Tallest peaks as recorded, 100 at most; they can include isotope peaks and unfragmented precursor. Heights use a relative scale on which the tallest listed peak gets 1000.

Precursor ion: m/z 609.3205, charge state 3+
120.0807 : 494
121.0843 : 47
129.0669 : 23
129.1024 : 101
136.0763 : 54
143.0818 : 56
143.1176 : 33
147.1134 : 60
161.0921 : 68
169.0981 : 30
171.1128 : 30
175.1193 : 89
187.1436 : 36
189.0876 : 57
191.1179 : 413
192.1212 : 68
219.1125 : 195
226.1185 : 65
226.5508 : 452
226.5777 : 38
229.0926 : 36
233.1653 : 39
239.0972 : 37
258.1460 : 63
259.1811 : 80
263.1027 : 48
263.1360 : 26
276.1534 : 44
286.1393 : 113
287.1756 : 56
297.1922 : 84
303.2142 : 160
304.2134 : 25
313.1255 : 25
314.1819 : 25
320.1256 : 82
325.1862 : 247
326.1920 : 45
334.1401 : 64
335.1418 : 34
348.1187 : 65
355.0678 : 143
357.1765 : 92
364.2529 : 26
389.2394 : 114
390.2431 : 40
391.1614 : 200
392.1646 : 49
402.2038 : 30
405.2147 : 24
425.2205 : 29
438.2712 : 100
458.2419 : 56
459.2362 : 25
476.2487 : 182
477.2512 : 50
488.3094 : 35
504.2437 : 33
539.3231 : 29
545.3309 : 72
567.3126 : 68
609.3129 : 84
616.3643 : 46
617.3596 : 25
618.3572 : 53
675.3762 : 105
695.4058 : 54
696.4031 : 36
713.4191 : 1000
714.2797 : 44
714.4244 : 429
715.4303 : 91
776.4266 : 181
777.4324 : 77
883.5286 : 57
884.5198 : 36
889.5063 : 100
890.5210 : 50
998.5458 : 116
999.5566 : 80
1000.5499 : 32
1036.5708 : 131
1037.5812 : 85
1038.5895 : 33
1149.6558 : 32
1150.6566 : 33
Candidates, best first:
1) STM(ox)GGNLLFLTGTVDKR (confidence 0.99)
Molecular formula: C78H132N22O26S
Error: -0.4 ppm
Bonds covered: 9 of 16
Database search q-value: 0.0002
Protein: Eukaryotic peptide chain release factor GTP-binding subunit (FOMPIDRAFT_1035273, S8EHD3)
Position in protein: 165-181
Peak assignments: F immonium (120.0807), F immonium 13C (121.0843), a2 (161.0921), y1 (175.1193), b2 (189.0876), int(GGN) (229.0926), int(GTV) (258.1460), y2 (303.2142), y5 (618.3572), y6 (675.3762), y7 (776.4266), y7 13C (777.4324), y8 (889.5063), y9 (1036.5708), y9 13C (1037.5812), y9 13C2 (1038.5895), y10 (1149.6558), y10 13C (1150.6566)
Looks chimeric with: AFDGIPAGVIEK, charge 2, m/z 608.83; its peaks: y1 (147.1134), b2 (219.1125), y2 (276.1534), b3 (334.1401), y3 (389.2394), b4 (391.1614), y4 (488.3094), b5 (504.2437), y5 (545.3309), y6 (616.3643), y7 (713.4191), y9 (883.5286), y10 (998.5458)

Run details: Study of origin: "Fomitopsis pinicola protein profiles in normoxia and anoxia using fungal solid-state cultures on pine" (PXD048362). Source species: Fomitopsis pinicola. Proteins were proteolysed with trypsin. Spectrometer: Orbitrap Exploris 480.